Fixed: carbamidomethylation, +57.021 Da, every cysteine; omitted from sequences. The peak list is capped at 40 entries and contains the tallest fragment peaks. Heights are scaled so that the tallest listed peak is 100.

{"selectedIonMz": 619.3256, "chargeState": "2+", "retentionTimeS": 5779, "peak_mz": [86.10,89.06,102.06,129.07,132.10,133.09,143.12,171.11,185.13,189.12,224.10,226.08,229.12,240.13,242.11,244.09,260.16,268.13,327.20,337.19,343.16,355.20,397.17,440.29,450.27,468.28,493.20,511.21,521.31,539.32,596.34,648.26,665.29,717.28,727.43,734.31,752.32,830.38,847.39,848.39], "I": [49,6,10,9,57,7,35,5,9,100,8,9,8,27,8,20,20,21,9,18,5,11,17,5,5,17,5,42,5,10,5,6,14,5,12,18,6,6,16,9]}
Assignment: [-17.0265]-QGVENPGSILAGL (secure)
PTMs: cyclisation to pyroglutamate on the N-terminus | Molecular formula: C54H88N14O19 | Theoretical neutral mass: 1236.6350 Da | Precursor mass error: +1.3 ppm | Neutral mass: 1236.637 Da | Stretches of unproven order: Q1-V3, P6-G7
Matched peaks:
189.12 y2
132.10 y1
86.10 Imm-L/I
511.21 b5
240.13 a3
268.13 b3
244.09 internal EN
260.16 y3
734.31 b8-H2O
397.17 b4
468.28 internal PGSIL
847.39 b9-H2O
665.29 b7
727.43 y8
355.20 internal PGSI
539.32 internal PGSILA
102.06 Imm-E
226.08 internal EN-H2O
129.07 internal AG
185.13 internal LA
229.12 internal VE
224.10 internal PGS-H2O
242.11 internal PGS
648.26 b7-NH3
752.32 b8
171.11 y2-H2O
493.20 b5-H2O
343.16 internal VEN

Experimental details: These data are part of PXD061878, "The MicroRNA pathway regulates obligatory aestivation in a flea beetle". Sample organism: Psylliodes chrysocephalus. Proteins were proteolysed with trypsin. Mass spectrometer: Q Exactive. Fragmentation method: HCD.